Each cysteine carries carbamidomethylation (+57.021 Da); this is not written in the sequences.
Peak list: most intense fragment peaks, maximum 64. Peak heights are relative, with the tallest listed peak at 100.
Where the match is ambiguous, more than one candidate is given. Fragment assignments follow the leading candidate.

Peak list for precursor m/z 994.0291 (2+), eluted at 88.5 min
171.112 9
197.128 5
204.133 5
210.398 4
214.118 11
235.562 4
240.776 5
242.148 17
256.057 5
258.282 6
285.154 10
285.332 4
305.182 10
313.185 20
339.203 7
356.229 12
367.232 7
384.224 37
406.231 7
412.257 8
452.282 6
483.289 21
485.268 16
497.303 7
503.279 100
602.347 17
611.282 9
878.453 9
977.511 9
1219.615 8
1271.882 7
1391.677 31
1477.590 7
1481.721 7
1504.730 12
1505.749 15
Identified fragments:
- b2, 171.112
- VP internal, 197.128
- y2, 204.133
- AAA internal, 214.118
- b3, 242.148
- NAV internal, 285.154
- y3, 305.182
- b4, 313.185
- a5, 356.229
- b5, 384.224
- y4, 406.231
- b6, 483.289
- y5-H2O, 485.268
- y5, 503.279
- y6, 602.347
- y8, 878.453
- y9, 977.511
- y12, 1219.615
- y14, 1391.677
Call: AVAAAVLGDGNAVEFVPTTGK, probability 99%
Chemical formula: C88H143N23O29
Monoisotopic mass: 1986.0422 Da
Share of listed intensity explained: 75%
Bonds covered: 14 of 20
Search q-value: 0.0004
Precursor neutral mass: 1986.044 Da

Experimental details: Metaproteomics of free-living bacterioplankton (0.2–3 µm) during a North Sea spring phytoplankton bloom, sampled at 7 am and 9 pm on three consecutive days to resolve semi-diurnal changes, plus single morning samples six days before and four days after to capture longer-term changes. Each filter was analysed in replicate by gel fractionation LC-MS/MS. Recorded for this sample: organism: bacterioplankton community (unclassified bacteria); material: seawater, 0.2-3 µm filter fraction (free-living bacteria); setting: coastal North Sea, 1 m depth, spring phytoplankton bloom; time: sampling day 7; time of day: 9 pm (late); fraction: gel slice 19. Digestion enzyme: trypsin. Tandem mass spectra were obtained on Q Exactive by means of HCD fragmentation.